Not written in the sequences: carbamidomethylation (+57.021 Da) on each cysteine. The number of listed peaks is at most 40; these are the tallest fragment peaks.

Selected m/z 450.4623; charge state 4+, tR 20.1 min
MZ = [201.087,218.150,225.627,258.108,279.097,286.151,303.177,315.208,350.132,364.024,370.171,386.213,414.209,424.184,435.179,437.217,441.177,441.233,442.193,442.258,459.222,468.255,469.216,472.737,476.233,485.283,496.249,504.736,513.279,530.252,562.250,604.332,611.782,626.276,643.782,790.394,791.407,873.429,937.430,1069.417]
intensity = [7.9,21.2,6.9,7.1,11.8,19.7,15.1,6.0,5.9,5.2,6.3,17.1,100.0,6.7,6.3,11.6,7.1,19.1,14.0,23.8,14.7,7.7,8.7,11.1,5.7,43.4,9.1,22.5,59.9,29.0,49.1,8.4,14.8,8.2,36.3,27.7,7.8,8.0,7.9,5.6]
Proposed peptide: REQVYDAM(ox)GEKEEAK - high, 99%
Mods: oxidation on M8 | Molecular formula: C74H119N21O29S | Monoisotopic mass: 1797.8203 Da | Error: -0.1 ppm | Share of listed intensity explained: 77% | Cleavages seen: 10 of 14 | Measured neutral mass: 1797.820 Da
Fragment assignments:
201.09 int(EA)
218.15 y2
258.11 int(EQ)
279.10 int(YD)
286.15 b2
350.13 int(YDA)
386.21 a3
414.21 b3
437.22 y8-CH4SO^2
469.22 y8^2
472.74 y9-CH4SO^2
476.23 y4
485.28 a4
496.25 b4-NH3
504.74 y9^2
513.28 b4
530.25 y10-CH4SO^2
562.25 y10^2
604.33 y5
611.78 y11-CH4SO^2
643.78 y11^2
790.39 y7
873.43 y8-CH4SO
937.43 y8

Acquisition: Derived from Homo sapiens. The sample: material: exosomes (extracellular vesicles) from AML blasts; clinical group: acute myeloid leukemia; method: LC-MS/MS, Q Exactive. Fragmentation method: HCD.